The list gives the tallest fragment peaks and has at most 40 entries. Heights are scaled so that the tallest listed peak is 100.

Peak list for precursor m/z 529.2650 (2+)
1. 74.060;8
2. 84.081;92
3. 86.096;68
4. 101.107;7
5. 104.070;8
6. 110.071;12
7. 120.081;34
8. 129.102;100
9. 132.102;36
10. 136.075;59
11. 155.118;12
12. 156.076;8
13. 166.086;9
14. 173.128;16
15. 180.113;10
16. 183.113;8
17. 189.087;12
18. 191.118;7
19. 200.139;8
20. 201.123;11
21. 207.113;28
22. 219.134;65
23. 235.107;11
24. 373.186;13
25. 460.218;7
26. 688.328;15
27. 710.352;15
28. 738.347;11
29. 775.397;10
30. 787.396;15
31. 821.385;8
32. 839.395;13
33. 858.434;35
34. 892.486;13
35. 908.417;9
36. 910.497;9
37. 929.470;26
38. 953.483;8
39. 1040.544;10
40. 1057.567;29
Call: YAKDM[Oxidation]LTSL
Confidence: very high, 98%
Alternative assignments: none in contention
Modifications: oxidation on M5
Formula: C46H76N10O16S
Precursor error: -0.7 ppm
Protein: Coiled-coil domain-containing protein 82 (CCDC82, Q8N4S0)
Location: 369-377
Organism: Homo sapiens
Neutral mass: 1056.515 Da
Order not shown by the fragments: Y1-A2, K3-L6
Matched peaks: 84.081: K-17 immonium; 86.096: L/I immonium; 219.134: y2; 136.075: Y immonium; 132.102: y1; 207.113: a2; 710.352: a6; 839.395: b7; 201.123: y2-18; 738.347: b6; 235.107: b2; 775.397: b7-64; 908.417: b8-18; 821.385: b7-18; 74.060: T immonium; 460.218: b4-18; 101.107: K immonium

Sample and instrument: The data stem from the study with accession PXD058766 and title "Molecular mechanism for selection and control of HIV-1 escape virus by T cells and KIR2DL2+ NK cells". The study's record names Homo sapiens and Human immunodeficiency virus 1. Sample details: strain: CD4.221-C*12:02; material: B lymphoblastoid cells; treatment: HIV-1 NL4-3 infection; genotype: virus wild type; time: 3 days post infection; extract: HLA class I peptides (W6/32 immunoprecipitation); fraction: odd fraction pool. These peptides were analyzed without prior protease digestion. Data were collected on Q Exactive HF.